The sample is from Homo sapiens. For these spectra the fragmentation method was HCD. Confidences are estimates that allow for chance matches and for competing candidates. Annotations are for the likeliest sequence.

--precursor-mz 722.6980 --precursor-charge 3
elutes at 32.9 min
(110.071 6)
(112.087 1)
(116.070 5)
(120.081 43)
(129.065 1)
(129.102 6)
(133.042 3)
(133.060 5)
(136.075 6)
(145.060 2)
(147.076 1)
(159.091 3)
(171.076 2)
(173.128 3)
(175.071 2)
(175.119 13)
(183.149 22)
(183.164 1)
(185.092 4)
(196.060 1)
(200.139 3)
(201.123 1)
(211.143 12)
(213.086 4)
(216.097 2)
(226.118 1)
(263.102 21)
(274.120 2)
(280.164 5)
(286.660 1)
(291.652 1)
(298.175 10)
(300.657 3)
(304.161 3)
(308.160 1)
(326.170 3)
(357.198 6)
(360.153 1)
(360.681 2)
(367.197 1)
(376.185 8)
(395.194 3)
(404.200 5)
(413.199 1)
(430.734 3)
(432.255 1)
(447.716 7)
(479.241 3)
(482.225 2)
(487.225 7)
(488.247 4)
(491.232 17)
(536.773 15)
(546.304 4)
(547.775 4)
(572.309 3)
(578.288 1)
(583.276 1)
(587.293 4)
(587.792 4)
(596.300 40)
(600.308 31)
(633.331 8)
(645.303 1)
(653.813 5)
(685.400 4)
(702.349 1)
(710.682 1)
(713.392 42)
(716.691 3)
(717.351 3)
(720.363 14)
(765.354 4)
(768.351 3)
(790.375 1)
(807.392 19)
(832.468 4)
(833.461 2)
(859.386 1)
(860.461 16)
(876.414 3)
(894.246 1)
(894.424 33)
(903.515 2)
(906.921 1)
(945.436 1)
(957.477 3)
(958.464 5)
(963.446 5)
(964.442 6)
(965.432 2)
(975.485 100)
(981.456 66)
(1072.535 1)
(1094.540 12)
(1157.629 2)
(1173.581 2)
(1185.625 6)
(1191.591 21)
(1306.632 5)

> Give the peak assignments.
175.119 (y1), 304.161 (y2), 432.255 (y3), 633.331 (y5), 720.363 (y6), 360.681 (y6²⁺), 807.392 (y7), 404.200 (y7²⁺), 894.424 (y8), 447.716 (y8²⁺), 981.456 (y9), 491.232 (y9²⁺), 1094.540 (y10), 547.775 (y10²⁺), 1191.591 (y11), 596.300 (y11²⁺), 653.813 (y12²⁺), 487.225 (b4), 600.308 (b5), 300.657 (b5²⁺), 713.392 (b6), 357.198 (b6²⁺), 860.461 (b7), 430.734 (b7²⁺), 975.485 (b8), 488.247 (b8²⁺), 1072.535 (b9), 536.773 (b9²⁺), 1185.625 (b10), 308.160 (y5-H2O²⁺), 702.349 (y6-H2O), 395.194 (y7-H2O²⁺), 876.414 (y8-H2O), 963.446 (y9-H2O), 482.225 (y9-H2O²⁺), 1173.581 (y11-H2O), 587.293 (y11-H2O²⁺), 587.792 (y11-NH3²⁺), 645.303 (y12-NH3²⁺), 583.276 (b5-NH3), 291.652 (b5-H2O²⁺), 957.477 (b8-H2O), 958.464 (b8-NH3), 479.241 (b8-H2O²⁺), 572.309 (a5), 685.400 (a6), 832.468 (a7), 1157.629 (a10), 716.691 (precursor-H2O³⁺), 147.076 (int. SS-CO), 173.128 (int. SL-CO), 175.071 (int. SS), 183.149 (int. PL-CO), 185.092 (int. DP-CO), 201.123 (int. SL), 211.143 (int. PL), 213.086 (int. DP), 263.102 (int. FD), 280.164 (int. PLS-H2O), 298.175 (int. PLS), 326.170 (int. DPL), 360.153 (int. FDP), 376.185 (int. LFD), 413.199 (int. DPLS), 112.087 (R-NH3 immonium), 120.081 (F immonium), 964.442 (y9-H2O isotope)

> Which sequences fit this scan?
RENSLLFDPLSSSSSNKER
How sure: 0.99